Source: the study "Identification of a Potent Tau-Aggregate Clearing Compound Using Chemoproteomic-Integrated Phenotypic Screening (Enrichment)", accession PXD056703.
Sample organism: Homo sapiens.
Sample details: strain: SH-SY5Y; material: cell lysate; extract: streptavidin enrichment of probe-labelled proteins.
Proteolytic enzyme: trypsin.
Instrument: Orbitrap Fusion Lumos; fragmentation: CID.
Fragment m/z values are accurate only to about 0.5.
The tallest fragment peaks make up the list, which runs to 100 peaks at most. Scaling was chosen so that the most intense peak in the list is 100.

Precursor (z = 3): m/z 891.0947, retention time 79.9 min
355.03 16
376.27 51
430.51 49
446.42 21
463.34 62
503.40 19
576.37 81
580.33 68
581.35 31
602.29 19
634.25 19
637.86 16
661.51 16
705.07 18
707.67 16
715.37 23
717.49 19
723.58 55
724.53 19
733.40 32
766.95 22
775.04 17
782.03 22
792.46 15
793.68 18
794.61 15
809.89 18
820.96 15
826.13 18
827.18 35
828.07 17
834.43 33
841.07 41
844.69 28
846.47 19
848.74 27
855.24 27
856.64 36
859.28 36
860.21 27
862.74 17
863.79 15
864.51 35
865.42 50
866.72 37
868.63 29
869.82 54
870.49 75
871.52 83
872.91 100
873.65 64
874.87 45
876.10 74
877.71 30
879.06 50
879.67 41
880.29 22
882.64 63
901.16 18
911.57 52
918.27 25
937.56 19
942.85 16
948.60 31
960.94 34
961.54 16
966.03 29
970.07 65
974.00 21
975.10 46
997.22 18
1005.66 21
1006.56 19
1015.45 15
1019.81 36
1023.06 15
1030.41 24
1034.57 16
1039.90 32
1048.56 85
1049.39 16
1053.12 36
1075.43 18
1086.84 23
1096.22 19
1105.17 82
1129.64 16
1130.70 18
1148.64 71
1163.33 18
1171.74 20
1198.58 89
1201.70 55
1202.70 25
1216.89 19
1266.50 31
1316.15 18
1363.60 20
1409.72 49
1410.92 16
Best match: AM(ox)QGTEVGQTDQTDSTGGPAFLSK(tmt) (confident)
Modifications: oxidation on M2 and a TMT 6/10/11-plex tag on K24
Elemental formula: C108[13C]4H180N29[15N]O43S
Theoretical neutral mass: 2670.2646 Da
Precursor error: -0.9 ppm
Matched intensity: 29%
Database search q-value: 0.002
Source protein: Transport and Golgi organization protein 1 homolog (MIA3, Q5JRA6)
Protein's organism: Homo sapiens
Observed mass: 2670.262 Da
Residues the ladder does not order: A1-Q3, G4-E6, G8-Q9, D11-Q12, D14-T16, G18-A20
Ion assignments:
376.27,y(1)
463.34,y(2)
503.40,y(8)++
576.37,y(3)
634.25,b(6)
723.58,y(4)
724.53,y(4) isotope
733.40,b(7)
827.18,y(14)++
877.71,y(15)++
948.60,y(7)
966.03,b(20)-H2O++
970.07,y(17)++
975.10,b(20)++
1005.66,y(8)
1019.81,y(18)++
1048.56,b(21)++
1105.17,b(22)++
1148.64,b(23)++
1163.33,y(21)++
1363.60,b(13)
1409.72,y(12)
1410.92,y(12) isotope